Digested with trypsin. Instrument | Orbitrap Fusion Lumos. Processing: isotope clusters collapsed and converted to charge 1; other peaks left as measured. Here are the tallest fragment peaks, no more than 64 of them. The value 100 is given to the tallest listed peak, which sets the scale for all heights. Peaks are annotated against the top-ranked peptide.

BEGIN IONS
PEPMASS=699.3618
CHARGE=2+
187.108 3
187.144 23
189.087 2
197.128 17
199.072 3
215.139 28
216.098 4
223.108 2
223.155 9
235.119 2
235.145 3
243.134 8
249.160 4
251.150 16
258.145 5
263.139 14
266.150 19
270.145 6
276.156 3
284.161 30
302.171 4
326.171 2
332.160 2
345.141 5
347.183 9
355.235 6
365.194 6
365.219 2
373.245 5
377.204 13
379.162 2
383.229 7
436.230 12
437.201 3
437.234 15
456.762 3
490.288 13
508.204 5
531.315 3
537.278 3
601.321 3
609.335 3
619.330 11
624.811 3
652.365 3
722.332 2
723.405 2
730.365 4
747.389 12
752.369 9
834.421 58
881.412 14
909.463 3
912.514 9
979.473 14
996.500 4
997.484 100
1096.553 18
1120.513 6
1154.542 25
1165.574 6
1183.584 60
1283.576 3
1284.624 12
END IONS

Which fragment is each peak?
276.156 -> y2 | 377.204 -> y3 | 490.288 -> y4 | 619.330 -> y5 | 747.389 -> y6 | 834.421 -> y7 | 997.484 -> y8 | 1096.553 -> y9 | 1183.584 -> y10 | 1284.624 -> y11 | 215.139 -> b2 | 302.171 -> b3 | 258.145 -> y2-H2O | 601.321 -> y5-H2O | 730.365 -> y6-NH3 | 365.194 -> y6-H2O^2+ | 979.473 -> y8-H2O | 1165.574 -> y10-H2O | 197.128 -> b2-H2O | 284.161 -> b3-H2O | 383.229 -> b4-H2O | 187.144 -> a2 | 187.108 -> int SV | 189.087 -> int TS | 216.098 -> int SQ | 235.145 -> int VY-CO | 243.134 -> int EL | 263.139 -> int VY | 345.141 -> int SQE | 379.162 -> int YSQ | 437.201 -> int SVYS | 508.204 -> int YSQE

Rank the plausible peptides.
LTSVYSQELTEK [almost certain, 99%]

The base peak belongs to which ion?
For m/z 997.484, the assignment is y8: the last 8 residues (YSQELTEK), charge 1+.